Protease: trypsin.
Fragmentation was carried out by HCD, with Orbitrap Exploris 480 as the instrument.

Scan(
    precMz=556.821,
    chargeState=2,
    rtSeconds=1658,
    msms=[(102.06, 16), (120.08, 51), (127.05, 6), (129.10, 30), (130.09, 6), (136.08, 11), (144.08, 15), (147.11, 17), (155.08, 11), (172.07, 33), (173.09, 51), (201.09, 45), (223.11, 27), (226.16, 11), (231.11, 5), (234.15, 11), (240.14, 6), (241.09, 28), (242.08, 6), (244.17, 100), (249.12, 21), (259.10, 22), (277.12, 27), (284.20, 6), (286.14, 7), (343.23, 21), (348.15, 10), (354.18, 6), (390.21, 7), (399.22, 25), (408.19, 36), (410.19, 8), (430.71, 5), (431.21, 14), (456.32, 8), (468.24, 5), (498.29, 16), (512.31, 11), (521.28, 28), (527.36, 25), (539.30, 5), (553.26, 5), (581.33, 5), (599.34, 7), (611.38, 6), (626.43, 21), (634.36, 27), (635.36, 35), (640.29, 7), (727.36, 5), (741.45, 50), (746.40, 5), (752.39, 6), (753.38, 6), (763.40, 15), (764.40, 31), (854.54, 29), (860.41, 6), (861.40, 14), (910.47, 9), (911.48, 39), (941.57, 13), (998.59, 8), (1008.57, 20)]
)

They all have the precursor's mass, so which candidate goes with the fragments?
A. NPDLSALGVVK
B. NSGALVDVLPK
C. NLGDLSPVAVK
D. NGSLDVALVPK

D
The counts of b and y ions that match are 2 for A, 6 for B, 2 for C and 12 for D.

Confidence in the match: firm, 99%
Assignments: 244.17 [y2] | 741.45 [y7] | 172.07 [b2] | 129.10 [y1-H2O] | 854.54 [y8] | 241.09 [b3-H2O] | 399.22 [int LDVA] | 527.36 [y5] | 259.10 [b3] | 343.23 [y3] | 626.43 [y6] | 147.11 [y1] | 144.08 [a2] | 941.57 [y9] | 226.16 [y2-H2O] | 456.32 [y4] | 998.59 [y10] | 286.14 [int DVA] | 640.29 [b7-NH3] | 354.18 [b4-H2O] | 130.09 [y1-NH3] | 752.39 [b8-H2O] | 242.08 [b3-NH3] | 284.20 [int VAL] | 753.38 [b8-NH3] | 231.11 [a3]